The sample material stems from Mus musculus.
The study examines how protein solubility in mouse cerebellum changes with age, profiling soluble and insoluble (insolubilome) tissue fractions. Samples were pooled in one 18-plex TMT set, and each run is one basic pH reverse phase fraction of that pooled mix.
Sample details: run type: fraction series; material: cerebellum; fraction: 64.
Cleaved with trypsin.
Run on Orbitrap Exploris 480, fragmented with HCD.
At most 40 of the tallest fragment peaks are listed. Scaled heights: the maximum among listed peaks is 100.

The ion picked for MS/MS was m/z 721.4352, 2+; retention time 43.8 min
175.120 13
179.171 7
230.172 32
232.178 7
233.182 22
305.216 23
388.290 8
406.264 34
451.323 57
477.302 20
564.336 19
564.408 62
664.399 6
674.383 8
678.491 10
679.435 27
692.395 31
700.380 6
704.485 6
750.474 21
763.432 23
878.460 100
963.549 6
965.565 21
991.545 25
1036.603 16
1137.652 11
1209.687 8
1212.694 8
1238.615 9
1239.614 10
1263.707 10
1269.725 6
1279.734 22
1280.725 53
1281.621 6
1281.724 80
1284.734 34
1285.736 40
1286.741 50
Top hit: [+304.2071]-TASQADIK[+304.2071]
Confidence: very high, 99%
Elemental formula: C50[13C]14H110N12[15N]4O20; Monoisotopic mass: 1440.8433 Da; Share of listed intensity explained: 52%; Bond coverage: 7 of 7; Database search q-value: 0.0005; Protein match: DnaJ homolog subfamily C member 16 (Dnajc16, Q80TN4); Protein positions: 39-46; Observed mass: 1440.856 Da
Fragment annotation: 451.323 is y1 | 564.408 is y2 | 679.435 is y3 | 750.474 is y4 | 965.565 is y6 | 1036.603 is y7 | 406.264 is b1 | 477.302 is b2 | 564.336 is b3 | 692.395 is b4 | 763.432 is b5 | 878.460 is b6 | 991.545 is b7 | 674.383 is b4-H2O | 664.399 is a4 | 963.549 is a7 | 305.216 is whole tag